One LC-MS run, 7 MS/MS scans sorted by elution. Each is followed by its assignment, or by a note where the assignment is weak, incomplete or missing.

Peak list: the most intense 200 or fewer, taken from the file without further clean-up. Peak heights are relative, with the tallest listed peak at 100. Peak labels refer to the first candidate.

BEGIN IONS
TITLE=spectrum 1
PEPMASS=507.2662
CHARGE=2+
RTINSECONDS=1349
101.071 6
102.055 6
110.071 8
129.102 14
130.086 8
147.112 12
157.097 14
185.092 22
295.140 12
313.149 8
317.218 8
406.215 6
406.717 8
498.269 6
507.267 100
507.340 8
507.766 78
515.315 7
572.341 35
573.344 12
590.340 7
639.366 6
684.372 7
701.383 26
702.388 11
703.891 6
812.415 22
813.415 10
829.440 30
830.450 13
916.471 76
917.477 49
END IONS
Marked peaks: 147.112 (y1) | 317.218 (y3) | 515.315 (y5) | 572.341 (y6) | 701.383 (y7) | 829.440 (y8) | 916.471 (y9) | 185.092 (b2) | 313.149 (b3) | 129.102 (y1-18) | 130.086 (y1-17) | 812.415 (y8-17) | 406.215 (y8-18(2+)) | 295.140 (b3-18) | 157.097 (a2) | 507.267 (prec(2+)) | 101.071 (immonium Q) | 102.055 (immonium E) | 507.766 (prec(2+) 13C) | 573.344 (y6 13C) | 702.388 (y7 13C) | 813.415 (y8-17 13C) | 830.450 (y8 13C) | 917.477 (y9 13C)
Interpretation: PSQEGPTGLK - near certain

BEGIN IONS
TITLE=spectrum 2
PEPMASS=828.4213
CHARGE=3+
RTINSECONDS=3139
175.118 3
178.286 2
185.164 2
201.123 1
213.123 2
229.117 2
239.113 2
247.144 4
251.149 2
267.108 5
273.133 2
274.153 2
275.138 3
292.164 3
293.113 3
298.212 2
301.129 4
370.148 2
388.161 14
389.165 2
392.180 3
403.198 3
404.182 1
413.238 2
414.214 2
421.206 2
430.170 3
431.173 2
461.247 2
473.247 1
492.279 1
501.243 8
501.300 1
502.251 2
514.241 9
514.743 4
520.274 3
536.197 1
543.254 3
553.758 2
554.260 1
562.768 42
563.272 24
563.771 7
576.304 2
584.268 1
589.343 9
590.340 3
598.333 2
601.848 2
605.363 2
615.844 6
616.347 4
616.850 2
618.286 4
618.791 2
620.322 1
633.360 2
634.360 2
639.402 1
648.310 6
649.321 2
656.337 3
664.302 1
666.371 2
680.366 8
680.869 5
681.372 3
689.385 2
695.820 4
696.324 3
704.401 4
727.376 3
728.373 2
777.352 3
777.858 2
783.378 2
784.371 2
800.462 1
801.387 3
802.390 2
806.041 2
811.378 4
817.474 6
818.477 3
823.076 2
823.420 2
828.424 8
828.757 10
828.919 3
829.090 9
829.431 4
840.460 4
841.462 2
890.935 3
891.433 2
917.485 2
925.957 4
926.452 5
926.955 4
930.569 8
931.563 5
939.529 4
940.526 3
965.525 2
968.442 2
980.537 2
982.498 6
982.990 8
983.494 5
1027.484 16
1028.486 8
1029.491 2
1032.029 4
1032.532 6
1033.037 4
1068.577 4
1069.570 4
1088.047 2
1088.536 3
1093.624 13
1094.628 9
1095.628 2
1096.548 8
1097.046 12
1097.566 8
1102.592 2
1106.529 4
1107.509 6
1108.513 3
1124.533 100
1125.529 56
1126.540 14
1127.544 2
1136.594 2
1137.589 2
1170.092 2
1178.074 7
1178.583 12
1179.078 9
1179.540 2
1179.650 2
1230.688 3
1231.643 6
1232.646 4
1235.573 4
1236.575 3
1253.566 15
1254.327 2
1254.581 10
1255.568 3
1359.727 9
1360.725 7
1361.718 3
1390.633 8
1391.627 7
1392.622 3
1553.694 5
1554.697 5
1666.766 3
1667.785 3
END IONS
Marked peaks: 175.118 (y1) | 461.247 (y4) | 589.343 (y5) | 801.387 (y7) | 1027.484 (y9) | 514.241 (y9(2+)) | 1124.533 (y10) | 562.768 (y10(2+)) | 1253.566 (y11) | 1390.633 (y12) | 695.820 (y12(2+)) | 1553.694 (y13) | 777.352 (y13(2+)) | 1666.766 (y14) | 925.957 (y16(2+)) | 982.498 (y17(2+)) | 1032.029 (y18(2+)) | 1096.548 (y19(2+)) | 1178.074 (y20(2+)) | 292.164 (b2) | 421.206 (b3) | 520.274 (b4) | 633.360 (b5) | 704.401 (b6) | 817.474 (b7) | 930.569 (b8) | 1093.624 (b9) | 1230.688 (b10) | 615.844 (b10(2+)) | 1359.727 (b11) | 680.366 (b11(2+)) | 783.378 (y7-18) | 1106.529 (y10-18) | 1107.509 (y10-17) | 553.758 (y10-18(2+)) | 1235.573 (y11-18) | 618.286 (y11-18(2+)) | 1088.047 (y19-17(2+)) | 274.153 (b2-18) | 275.138 (b2-17) | 403.198 (b3-18) | 404.182 (b3-17) | 800.462 (b7-17) | 492.279 (a4) | 605.363 (a5) | 828.424 (prec(3+)) | 201.123 (internal EV-28) | 229.117 (internal EV) | 239.113 (internal HE-28) | 267.108 (internal HE) | 273.133 (internal YH-28) | 293.113 (internal YE) | 298.212 (internal LAL) | 301.129 (internal YH) | 392.180 (internal YEV) | 413.238 (internal EVLA) | 414.214 (internal LYH) | 430.170 (internal YHE) | 536.197 (internal PPED[Dehydrated]D) | 543.254 (internal LYHE) | 431.173 (internal YHE 13C) | 514.743 (y9(2+) 13C) | 554.260 (y10-18(2+) 13C) | 563.272 (y10(2+) 13C) | 563.771 (y10(2+) 13C2) | 616.347 (b10(2+) 13C) | 616.850 (b10(2+) 13C2) | 618.791 (y11-18(2+) 13C) | 680.869 (b11(2+) 13C) | 681.372 (b11(2+) 13C2) | 696.324 (y12(2+) 13C) | 777.858 (y13(2+) 13C) | 802.390 (y7 13C) | 818.477 (b7 13C) | 828.757 (prec(3+) 13C) | 829.090 (prec(3+) 13C2) | 829.431 (prec(3+) 13C3) | 926.452 (y16(2+) 13C) | 926.955 (y16(2+) 13C2) | 1028.486 (y9 13C) | 1029.491 (y9 13C2) | 1032.532 (y18(2+) 13C) | 1033.037 (y18(2+) 13C2) | 1094.628 (b9 13C) | 1095.628 (b9 13C2) | 1097.046 (y19(2+) 13C) | 1108.513 (y10-17 13C) | 1125.529 (y10 13C) | 1126.540 (y10 13C2) | 1127.544 (y10 13C3) | 1178.583 (y20(2+) 13C) | 1179.078 (y20(2+) 13C2) | 1236.575 (y11-18 13C) | 1360.725 (b11 13C) | 1361.718 (b11 13C2) | 1391.627 (y12 13C) | 1392.622 (y12 13C2) | 1554.697 (y13 13C)
Interpretation: KYEVLALLYHEPPED[Dehydrated]DKASQR - toss-up; KYEVLALLYHEPPEDD[Dehydrated]KASQR - toss-up
Too few site-determining ions to place the modification firmly.

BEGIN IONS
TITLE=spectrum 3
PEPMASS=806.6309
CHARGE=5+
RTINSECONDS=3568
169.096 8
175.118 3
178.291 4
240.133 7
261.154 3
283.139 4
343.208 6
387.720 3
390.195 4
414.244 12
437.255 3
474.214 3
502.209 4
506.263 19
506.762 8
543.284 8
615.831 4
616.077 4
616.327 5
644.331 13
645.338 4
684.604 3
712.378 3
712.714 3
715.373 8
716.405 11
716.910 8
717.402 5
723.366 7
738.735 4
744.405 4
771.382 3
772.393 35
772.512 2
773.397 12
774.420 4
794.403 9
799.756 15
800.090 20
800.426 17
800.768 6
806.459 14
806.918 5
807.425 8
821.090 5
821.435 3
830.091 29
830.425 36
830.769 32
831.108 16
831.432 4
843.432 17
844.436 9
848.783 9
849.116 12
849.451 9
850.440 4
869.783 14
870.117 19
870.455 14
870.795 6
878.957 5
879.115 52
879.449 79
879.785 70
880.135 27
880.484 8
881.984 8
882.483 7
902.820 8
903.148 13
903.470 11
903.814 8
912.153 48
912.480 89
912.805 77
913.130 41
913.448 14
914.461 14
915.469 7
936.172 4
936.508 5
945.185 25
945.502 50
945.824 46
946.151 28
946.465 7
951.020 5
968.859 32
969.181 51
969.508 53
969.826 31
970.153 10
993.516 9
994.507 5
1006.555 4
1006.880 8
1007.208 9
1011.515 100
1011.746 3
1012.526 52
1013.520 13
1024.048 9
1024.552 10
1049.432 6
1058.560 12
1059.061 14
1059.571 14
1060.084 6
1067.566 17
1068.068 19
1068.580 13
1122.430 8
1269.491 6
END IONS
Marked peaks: 175.118 (y1) | 343.208 (y3) | 414.244 (y4) | 543.284 (y5) | 644.331 (y6) | 715.373 (y7) | 772.393 (y8) | 843.432 (y9) | 1011.515 (y11) | 506.263 (y11(2+)) | 774.420 (b8) | 387.720 (b8(2+)) | 437.255 (b9(2+)) | 716.405 (b14(2+)) | 881.984 (b17(2+)) | 1024.048 (b19(2+)) | 1067.566 (b20(2+)) | 744.405 (b21(3+)) | 830.091 (b23(3+)) | 879.115 (b24(3+)) | 912.153 (b25(3+)) | 968.859 (b27(3+)) | 993.516 (y11-18) | 994.507 (y11-17) | 1058.560 (b11-17) | 169.096 (internal PA) | 240.133 (internal PAA) | 502.209 (internal PPC[Carbamidomethyl]F) | 506.762 (y11(2+) 13C) | 645.338 (y6 13C) | 716.910 (b14(2+) 13C) | 773.397 (y8 13C) | 830.425 (b23(3+) 13C) | 844.436 (y9 13C) | 879.449 (b24(3+) 13C) | 879.785 (b24(3+) 13C2) | 882.483 (b17(2+) 13C) | 912.480 (b25(3+) 13C) | 1012.526 (y11 13C) | 1024.552 (b19(2+) 13C) | 1059.571 (b11-17 13C) | 1068.068 (b20(2+) 13C)
Interpretation: RHGLPGVGVTTSLRPPHHFSPPC[Carbamidomethyl]FVVALPAAGATEAPAR as its M+1 isotope - near certain

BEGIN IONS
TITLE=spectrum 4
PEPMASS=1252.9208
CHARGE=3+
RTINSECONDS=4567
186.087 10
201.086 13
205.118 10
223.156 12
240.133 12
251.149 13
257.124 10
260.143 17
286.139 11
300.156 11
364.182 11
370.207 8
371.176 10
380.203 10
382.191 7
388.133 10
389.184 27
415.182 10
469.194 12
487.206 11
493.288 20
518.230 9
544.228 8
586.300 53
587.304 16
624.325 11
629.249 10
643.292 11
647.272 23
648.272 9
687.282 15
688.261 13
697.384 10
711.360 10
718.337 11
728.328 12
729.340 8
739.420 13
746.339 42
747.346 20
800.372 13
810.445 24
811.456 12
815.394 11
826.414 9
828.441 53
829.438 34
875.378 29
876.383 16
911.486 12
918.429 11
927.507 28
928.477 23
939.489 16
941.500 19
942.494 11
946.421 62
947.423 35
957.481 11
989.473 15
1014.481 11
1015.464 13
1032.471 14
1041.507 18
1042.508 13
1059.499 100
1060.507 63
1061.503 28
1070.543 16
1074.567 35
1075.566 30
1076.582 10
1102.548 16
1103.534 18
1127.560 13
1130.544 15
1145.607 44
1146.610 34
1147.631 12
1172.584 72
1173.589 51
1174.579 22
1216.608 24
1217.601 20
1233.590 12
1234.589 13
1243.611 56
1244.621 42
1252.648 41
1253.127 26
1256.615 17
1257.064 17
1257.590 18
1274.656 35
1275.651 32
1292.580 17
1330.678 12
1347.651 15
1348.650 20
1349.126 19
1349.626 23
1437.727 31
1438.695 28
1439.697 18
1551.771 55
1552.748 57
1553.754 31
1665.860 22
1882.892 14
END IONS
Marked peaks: 205.118 (y2) | 586.300 (y5) | 828.441 (y6) | 927.507 (y7) | 1074.567 (y8) | 1145.607 (y9) | 1274.656 (y10) | 1437.727 (y11) | 1551.771 (y12) | 260.143 (b2) | 389.184 (b3) | 518.230 (b4) | 647.272 (b5) | 746.339 (b6) | 875.378 (b7) | 946.421 (b8) | 1059.499 (b9) | 1172.584 (b10) | 1243.611 (b11) | 989.473 (y16-18(2+)) | 371.176 (b3-18) | 629.249 (b5-18) | 728.328 (b6-18) | 1041.507 (b9-18) | 918.429 (a8) | 186.087 (internal GQ) | 201.086 (internal EA) | 223.156 (internal HI-28) | 251.149 (internal HI) | 257.124 (internal AGQ) | 300.156 (internal VEA) | 370.207 (internal LAGQ) | 380.203 (internal K[GG]H) | 382.191 (internal HIM) | 388.133 (internal EEE) | 487.206 (internal EEEV) | 493.288 (internal K[GG]HI) | 624.325 (internal K[GG]HIM) | 587.304 (y5 13C) | 648.272 (b5 13C) | 747.346 (b6 13C) | 829.438 (y6 13C) | 876.383 (b7 13C) | 947.423 (b8 13C) | 1042.508 (b9-18 13C) | 1060.507 (b9 13C) | 1061.503 (b9 13C2) | 1075.566 (y8 13C) | 1146.610 (y9 13C) | 1173.589 (b10 13C) | 1244.621 (b11 13C) | 1275.651 (y10 13C)
Interpretation: MKEEEVEALLAGQEDSNGC[Carbamidomethyl]INYEAFVK[GG]HIMSV as its M+2 isotope - toss-up; MKEEEVEALLAGQEDSN[Deamidated]GC[Carbamidomethyl]INYEAFVK[GG]HIMSV as its M+1 isotope - long shot; MKEEEVEALLAGQEDSNGC[Carbamidomethyl]IN[Deamidated]YEAFVK[GG]HIMSV as its M+1 isotope - long shot
The extra dalton could be deamidation or an isotope peak.

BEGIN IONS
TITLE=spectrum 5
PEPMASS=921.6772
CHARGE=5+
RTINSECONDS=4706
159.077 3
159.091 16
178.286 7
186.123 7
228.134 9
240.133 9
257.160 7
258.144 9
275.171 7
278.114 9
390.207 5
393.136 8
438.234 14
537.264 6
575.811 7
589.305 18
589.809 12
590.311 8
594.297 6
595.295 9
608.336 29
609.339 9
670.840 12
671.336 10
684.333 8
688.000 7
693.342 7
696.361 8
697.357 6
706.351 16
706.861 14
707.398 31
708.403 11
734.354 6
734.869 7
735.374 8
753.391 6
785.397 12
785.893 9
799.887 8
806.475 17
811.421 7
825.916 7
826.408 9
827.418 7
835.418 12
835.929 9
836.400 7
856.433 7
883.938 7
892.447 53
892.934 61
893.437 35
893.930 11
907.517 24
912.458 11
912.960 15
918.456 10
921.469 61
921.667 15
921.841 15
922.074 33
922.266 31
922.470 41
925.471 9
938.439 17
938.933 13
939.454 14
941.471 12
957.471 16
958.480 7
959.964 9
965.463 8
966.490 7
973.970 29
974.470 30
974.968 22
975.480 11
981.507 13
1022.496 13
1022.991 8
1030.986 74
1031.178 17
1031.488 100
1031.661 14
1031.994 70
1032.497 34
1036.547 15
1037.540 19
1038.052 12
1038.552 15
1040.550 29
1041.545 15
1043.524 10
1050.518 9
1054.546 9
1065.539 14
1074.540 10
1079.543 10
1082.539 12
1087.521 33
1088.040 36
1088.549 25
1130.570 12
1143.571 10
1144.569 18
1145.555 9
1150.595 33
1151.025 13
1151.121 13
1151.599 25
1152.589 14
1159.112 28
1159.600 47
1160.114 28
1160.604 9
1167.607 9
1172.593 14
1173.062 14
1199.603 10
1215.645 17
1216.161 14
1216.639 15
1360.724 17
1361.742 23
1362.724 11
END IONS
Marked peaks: 275.171 (y2) | 438.234 (y3) | 608.336 (y5) | 707.398 (y6) | 806.475 (y7) | 907.517 (y8) | 1036.547 (y9) | 1150.595 (y10) | 575.811 (y10(2+)) | 1360.724 (y12) | 1054.546 (y26(3+)) | 912.458 (b8) | 257.160 (y2-18) | 258.144 (y2-17) | 159.091 (immonium W) | 609.339 (y5 13C) | 708.403 (y6 13C) | 1151.599 (y10 13C)
Interpretation: QEAHFSLVHYAGTVDYNILGWLQKNK[GG]DPLNETVVGLYQK as its M+2 isotope - toss-up; QEAHFSLVHYAGTVDYNILGWLQK[GG]NKDPLNETVVGLYQK as its M+2 isotope - long shot
Too few site-determining ions to place the modification firmly.

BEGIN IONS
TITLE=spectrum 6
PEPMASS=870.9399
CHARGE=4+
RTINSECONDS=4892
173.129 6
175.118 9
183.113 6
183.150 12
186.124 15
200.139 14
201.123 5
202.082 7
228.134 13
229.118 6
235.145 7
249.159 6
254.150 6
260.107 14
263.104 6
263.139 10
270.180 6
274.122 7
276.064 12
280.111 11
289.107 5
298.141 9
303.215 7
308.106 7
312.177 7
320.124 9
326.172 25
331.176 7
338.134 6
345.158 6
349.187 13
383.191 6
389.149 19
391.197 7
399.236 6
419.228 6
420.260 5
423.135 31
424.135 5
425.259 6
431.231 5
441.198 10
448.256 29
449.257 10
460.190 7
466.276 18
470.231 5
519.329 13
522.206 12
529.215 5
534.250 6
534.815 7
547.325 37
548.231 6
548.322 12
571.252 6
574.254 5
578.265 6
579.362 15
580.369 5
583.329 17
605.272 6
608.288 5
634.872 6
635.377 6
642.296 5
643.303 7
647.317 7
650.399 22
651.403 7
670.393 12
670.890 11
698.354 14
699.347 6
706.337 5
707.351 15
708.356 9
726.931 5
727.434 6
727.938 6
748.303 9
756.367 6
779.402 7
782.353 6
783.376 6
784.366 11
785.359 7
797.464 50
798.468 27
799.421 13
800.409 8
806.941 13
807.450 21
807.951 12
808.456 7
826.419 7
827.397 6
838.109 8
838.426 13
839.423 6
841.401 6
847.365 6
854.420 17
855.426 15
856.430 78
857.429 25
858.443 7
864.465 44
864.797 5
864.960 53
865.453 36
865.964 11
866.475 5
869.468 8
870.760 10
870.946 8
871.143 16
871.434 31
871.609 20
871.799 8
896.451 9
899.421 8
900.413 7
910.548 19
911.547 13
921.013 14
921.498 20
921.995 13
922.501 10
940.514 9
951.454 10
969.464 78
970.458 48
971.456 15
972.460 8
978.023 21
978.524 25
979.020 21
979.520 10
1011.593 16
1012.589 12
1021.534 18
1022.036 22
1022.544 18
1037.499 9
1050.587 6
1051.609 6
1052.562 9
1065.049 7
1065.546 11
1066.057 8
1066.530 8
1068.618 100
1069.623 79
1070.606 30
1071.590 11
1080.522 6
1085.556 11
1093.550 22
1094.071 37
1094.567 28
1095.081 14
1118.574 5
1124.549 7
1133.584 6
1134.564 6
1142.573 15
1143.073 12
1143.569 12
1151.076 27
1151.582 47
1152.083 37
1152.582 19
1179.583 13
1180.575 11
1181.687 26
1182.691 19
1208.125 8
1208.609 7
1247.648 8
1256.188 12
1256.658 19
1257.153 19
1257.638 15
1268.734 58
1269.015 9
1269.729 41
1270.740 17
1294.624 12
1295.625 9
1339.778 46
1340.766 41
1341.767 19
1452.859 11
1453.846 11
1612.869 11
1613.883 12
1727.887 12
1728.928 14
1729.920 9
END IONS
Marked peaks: 303.215 (y2) | 466.276 (y3) | 579.362 (y4) | 650.399 (y5) | 797.464 (y6) | 399.236 (y6(2+)) | 910.548 (y7) | 1011.593 (y8) | 1068.618 (y9) | 534.815 (y9(2+)) | 1181.687 (y10) | 1268.734 (y11) | 634.872 (y11(2+)) | 1339.778 (y12) | 670.393 (y12(2+)) | 1452.859 (y13) | 726.931 (y13(2+)) | 1612.869 (y14) | 806.941 (y14(2+)) | 1727.887 (y15) | 864.465 (y15(2+)) | 921.013 (y16(2+)) | 978.023 (y17(2+)) | 1021.534 (y18(2+)) | 1065.049 (y19(2+)) | 1093.550 (y20(2+)) | 1151.076 (y21(2+)) | 856.430 (y30(4+)) | 186.124 (b2) | 349.187 (b3) | 448.256 (b4) | 547.325 (b5) | 707.351 (b6) | 854.420 (b7) | 969.464 (b8) | 1179.583 (b10) | 1294.624 (b11) | 1050.587 (y9-18) | 1051.609 (y9-17) | 1142.573 (y21-17(2+)) | 1247.648 (y23-17(2+)) | 331.176 (b3-18) | 431.231 (b4-17) | 951.454 (b8-18) | 420.260 (a4) | 519.329 (a5) | 1151.582 (a10) | 173.129 (internal SI-28) | 183.113 (internal SI-18) | 200.139 (internal NI-28) | 201.123 (internal SI) | 202.082 (internal SN) | 228.134 (internal NI) | 229.118 (internal LD) | 235.145 (internal YV-28) | 260.107 (internal VC[Carbamidomethyl]) | 263.104 (internal FD) | 263.139 (internal YV) | 274.122 (internal C[Carbamidomethyl]L) | 276.064 (internal DC[Carbamidomethyl]) | 280.111 (internal C[Carbamidomethyl]F-28) | 308.106 (internal C[Carbamidomethyl]F) | 326.172 (internal DPL) | 345.158 (internal C[Carbamidomethyl]LA) | 383.191 (internal PLDG) | 389.149 (internal IDC[Carbamidomethyl]) | 419.228 (internal GTIF) | 423.135 (internal C[Carbamidomethyl]FD) | 441.198 (internal DPLD) | 424.135 (internal C[Carbamidomethyl]FD 13C) | 449.257 (b4 13C) | 580.369 (y4 13C) | 635.377 (y11(2+) 13C) | 651.403 (y5 13C) | 670.890 (y12(2+) 13C) | 708.356 (b6 13C) | 727.434 (y13(2+) 13C) | 727.938 (y13(2+) 13C2) | 798.468 (y6 13C) | 807.450 (y14(2+) 13C) | 807.951 (y14(2+) 13C2) | 808.456 (y14(2+) 13C3) | 855.426 (b7 13C) | 864.960 (y15(2+) 13C) | 911.547 (y7 13C) | 978.524 (y17(2+) 13C) | 979.020 (y17(2+) 13C2) | 979.520 (y17(2+) 13C3) | 1012.589 (y8 13C) | 1022.036 (y18(2+) 13C) | 1022.544 (y18(2+) 13C2) | 1065.546 (y19(2+) 13C) | 1066.057 (y19(2+) 13C2) | 1069.623 (y9 13C) | 1143.073 (y21-17(2+) 13C) | 1143.569 (y21-17(2+) 13C2) | 1152.582 (a10 13C) | 1182.691 (y10 13C) | 1269.729 (y11 13C) | 1270.740 (y11 13C2) | 1295.625 (b11 13C) | 1613.883 (y14 13C)
Interpretation: GKYVVC[Carbamidomethyl]FDPLDGSSNIDC[Carbamidomethyl]LASIGTIFAIYRK as its M+1 isotope - near certain

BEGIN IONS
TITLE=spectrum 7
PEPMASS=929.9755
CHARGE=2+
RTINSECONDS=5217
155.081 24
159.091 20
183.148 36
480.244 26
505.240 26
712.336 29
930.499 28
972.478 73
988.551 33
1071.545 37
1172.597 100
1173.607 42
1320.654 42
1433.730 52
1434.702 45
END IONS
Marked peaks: 480.244 (y4) | 712.336 (y6) | 972.478 (y8) | 1071.545 (y9) | 1172.597 (y10) | 1433.730 (y12) | 155.081 (internal GP) | 1173.607 (y10 13C)
Interpretation: ASGPINFTVFLTMFGEK - very likely

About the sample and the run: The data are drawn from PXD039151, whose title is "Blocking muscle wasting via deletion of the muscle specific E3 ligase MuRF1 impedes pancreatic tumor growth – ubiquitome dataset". This one is from Mus musculus. Sample details: material: tibialis anterior muscle (pooled); extract: diGly (K-ε-GG) ubiquitin remnant peptide enrichment. The protein sample was treated with trypsin for digestion. Peptides were fragmented with HCD and the spectra were recorded on Orbitrap Fusion Lumos.